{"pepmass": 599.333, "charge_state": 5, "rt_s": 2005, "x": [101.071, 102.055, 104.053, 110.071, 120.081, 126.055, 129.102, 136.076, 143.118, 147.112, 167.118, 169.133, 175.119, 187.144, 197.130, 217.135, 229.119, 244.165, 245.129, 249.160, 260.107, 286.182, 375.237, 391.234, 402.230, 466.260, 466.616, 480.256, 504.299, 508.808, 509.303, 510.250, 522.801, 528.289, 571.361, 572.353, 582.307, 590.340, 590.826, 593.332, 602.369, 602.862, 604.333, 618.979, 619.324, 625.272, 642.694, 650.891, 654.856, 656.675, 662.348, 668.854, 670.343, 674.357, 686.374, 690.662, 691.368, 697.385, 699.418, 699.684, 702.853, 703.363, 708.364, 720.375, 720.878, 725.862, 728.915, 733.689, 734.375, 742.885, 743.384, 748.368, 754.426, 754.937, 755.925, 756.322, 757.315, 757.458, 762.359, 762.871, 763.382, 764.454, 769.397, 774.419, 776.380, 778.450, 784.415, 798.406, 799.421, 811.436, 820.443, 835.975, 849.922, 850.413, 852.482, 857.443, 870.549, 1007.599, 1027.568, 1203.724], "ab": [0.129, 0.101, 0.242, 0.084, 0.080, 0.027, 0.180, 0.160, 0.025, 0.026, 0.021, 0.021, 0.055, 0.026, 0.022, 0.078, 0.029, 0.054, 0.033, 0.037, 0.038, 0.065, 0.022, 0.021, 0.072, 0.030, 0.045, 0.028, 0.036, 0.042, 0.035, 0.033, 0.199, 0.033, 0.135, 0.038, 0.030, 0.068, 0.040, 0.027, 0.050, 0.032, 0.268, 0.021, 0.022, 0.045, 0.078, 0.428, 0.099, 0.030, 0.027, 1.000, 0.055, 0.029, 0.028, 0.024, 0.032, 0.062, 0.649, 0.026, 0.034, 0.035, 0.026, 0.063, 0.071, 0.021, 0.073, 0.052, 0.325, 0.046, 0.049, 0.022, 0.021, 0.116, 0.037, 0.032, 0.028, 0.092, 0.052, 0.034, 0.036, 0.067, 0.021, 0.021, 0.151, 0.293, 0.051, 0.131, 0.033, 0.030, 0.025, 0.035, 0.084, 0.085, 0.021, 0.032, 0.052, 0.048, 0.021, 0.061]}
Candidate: IRYRVDGALYEMQPPPVHLSVPVISR
Estimated confidence: very strong, 99%
Formula: C136H218N38O36S | Matched intensity: 61% | Bond coverage: 16 of 25 | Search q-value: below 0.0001 | From protein: Type II secretion system protein E (Amuc_1585, B2ULL8) | Observed mass: 2991.629 Da
Peak labels: 101.07 (imm. Q); 102.06 (imm. E); 104.05 (imm. M); 110.07 (imm. H); 136.08 (imm. Y); 169.13 (internal-PV-CO); 175.12 (y1); 197.13 (internal-PV); 217.14 (b3²⁺); 260.11 (internal-MQ); 286.18 (y5²⁺); 375.24 (y3); 391.23 (internal-PPPV); 402.23 (b6²⁺); 466.26 (b8²⁺); 466.62 (y13³⁺); 504.30 (y9²⁺); 509.30 (y14³⁺); 522.80 (b9²⁺); 571.36 (y5); 602.37 (y11²⁺); 604.33 (b10²⁺); 650.89 (y12²⁺); 668.85 (b11²⁺); 699.42 (y13²⁺); 708.36 (b18³⁺); 725.86 (b12-NH3²⁺); 734.38 (b12²⁺); 754.94 (y14-NH3²⁺); 757.46 (y7); 798.41 (b13²⁺); 870.55 (y8); 1007.60 (y9); 1027.57 (b9-NH3); 1203.72 (y11)

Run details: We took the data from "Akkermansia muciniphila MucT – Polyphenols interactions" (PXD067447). This one is from Akkermansia muciniphila ATCC BAA-835. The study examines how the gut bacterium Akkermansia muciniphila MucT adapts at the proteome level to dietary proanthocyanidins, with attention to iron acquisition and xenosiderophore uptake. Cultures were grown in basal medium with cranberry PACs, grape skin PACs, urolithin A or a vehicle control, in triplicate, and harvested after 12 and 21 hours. Experimental condition: strain: MucT (ATCC BAA-835); material: cells; medium: basal medium; treatment: vehicle control; time: 21 h. Digestion of the proteins employed trypsin. Acquisition details: instrument Orbitrap Exploris 480, fragmentation HCD.